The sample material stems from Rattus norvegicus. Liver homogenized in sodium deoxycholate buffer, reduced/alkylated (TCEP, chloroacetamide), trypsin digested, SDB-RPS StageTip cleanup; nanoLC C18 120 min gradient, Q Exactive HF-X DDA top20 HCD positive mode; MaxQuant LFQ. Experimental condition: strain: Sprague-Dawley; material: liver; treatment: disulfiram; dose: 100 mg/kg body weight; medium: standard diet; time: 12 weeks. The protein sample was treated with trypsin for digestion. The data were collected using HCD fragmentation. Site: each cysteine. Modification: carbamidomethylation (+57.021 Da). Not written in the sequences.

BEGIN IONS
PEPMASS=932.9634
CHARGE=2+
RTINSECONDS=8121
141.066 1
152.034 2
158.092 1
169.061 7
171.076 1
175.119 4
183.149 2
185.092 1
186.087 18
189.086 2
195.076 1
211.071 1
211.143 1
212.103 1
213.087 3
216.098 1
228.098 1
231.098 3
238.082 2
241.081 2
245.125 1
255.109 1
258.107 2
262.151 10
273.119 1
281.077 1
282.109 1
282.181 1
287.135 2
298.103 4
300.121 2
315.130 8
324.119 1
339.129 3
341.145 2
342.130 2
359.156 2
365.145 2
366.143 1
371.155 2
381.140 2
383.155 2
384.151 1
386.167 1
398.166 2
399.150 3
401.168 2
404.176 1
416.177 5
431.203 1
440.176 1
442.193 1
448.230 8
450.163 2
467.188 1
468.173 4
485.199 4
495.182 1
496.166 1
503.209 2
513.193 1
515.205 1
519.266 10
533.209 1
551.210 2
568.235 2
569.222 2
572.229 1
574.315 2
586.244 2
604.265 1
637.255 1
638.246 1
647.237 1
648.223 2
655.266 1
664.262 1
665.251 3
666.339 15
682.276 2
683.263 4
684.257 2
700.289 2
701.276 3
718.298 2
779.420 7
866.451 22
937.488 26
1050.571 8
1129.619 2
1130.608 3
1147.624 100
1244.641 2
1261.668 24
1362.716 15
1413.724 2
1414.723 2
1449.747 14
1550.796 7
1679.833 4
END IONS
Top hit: GQETSTNPIASIFAWSR
Est. probability: 99%
Mods: none
Monoisotopic mass: 1863.9115 Da
Error: +0.4 ppm
Intensity explained: 82%
Cleavages seen: 15 of 16
Neutral mass: 1863.912 Da
Stretches of unproven order: G1-Q2
Explained peaks:
a2+: 158.092
b2-NH3+: 169.061
TS-H2O internal: 171.076
y1+: 175.119
PI-CO internal: 183.149
b2+: 186.087
TS internal: 189.086
PI internal: 211.143
NP internal: 212.103
ET-H2O internal: 213.087
TN internal: 216.098
ET internal: 231.098
y2-NH3+: 245.125
QE internal: 258.107
y2+: 262.151
PIA internal: 282.181
a3+: 287.135
b3-NH3+: 298.103
b3+: 315.130
QET-H2O internal: 341.145
QET internal: 359.156
b4-H2O+: 398.166
b4-NH3+: 399.150
TSTN internal: 404.176
b4+: 416.177
y3-NH3+: 431.203
y3+: 448.230
b5-H2O+: 485.199
b5+: 503.209
y4+: 519.266
y10++: 574.315
b6-H2O+: 586.244
y5+: 666.339
b7-H2O+: 700.289
b7-NH3+: 701.276
b7+: 718.298
y6+: 779.420
y7+: 866.451
y8+: 937.488
y9+: 1050.571
y10-H2O+: 1129.619
y10-NH3+: 1130.608
y10+: 1147.624
y11-NH3+: 1244.641
y11+: 1261.668
y12+: 1362.716
y13+: 1449.747
y14+: 1550.796
y15+: 1679.833